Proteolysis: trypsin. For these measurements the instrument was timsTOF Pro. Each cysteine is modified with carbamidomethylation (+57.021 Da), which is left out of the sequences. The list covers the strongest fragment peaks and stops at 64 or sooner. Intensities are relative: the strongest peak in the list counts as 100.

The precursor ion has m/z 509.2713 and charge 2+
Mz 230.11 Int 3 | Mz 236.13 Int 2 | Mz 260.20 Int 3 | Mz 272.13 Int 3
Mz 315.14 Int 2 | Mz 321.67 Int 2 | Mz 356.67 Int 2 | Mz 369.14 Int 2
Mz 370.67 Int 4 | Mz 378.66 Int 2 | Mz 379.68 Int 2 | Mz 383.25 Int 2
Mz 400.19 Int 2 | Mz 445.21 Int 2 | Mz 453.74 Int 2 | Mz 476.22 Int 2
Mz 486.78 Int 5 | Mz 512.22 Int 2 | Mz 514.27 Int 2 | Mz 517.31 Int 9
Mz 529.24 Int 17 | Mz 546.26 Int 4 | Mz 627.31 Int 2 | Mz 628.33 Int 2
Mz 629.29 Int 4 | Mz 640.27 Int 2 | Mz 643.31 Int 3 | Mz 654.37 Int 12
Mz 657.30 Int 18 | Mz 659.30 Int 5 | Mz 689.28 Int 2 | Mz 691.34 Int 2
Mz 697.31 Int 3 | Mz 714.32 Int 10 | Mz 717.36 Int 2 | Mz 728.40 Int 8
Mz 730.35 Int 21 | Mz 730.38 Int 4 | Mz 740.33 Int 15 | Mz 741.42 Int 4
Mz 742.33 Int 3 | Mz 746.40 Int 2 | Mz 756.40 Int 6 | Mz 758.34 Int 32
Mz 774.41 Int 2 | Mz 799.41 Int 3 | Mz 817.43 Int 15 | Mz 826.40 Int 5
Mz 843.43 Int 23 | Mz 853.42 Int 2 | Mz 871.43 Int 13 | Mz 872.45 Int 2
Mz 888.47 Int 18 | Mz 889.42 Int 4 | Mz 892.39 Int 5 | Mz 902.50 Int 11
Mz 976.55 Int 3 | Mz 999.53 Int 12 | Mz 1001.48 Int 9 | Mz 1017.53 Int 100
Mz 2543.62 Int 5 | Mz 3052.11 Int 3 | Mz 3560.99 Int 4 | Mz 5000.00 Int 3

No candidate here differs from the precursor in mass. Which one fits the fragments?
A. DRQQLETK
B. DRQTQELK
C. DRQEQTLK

C, peptide DRQEQTLK. Matched fragment ions of the b and y series: 5 for A, 8 for B and 10 for C.

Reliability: very strong
Fragment annotation: 260.20 -> y(2), 272.13 -> b(2), 370.67 -> b(6)-H2O++, 379.68 -> b(6)++, 400.19 -> b(3), 512.22 -> b(4)-NH3, 529.24 -> b(4), 640.27 -> b(5)-NH3, 657.30 -> b(5), 728.40 -> y(6)-H2O, 730.35 -> a(6), 740.33 -> b(6)-H2O, 746.40 -> y(6), 758.34 -> b(6), 843.43 -> a(7), 853.42 -> b(7)-H2O, 871.43 -> b(7), 902.50 -> y(7), 1017.53 -> parent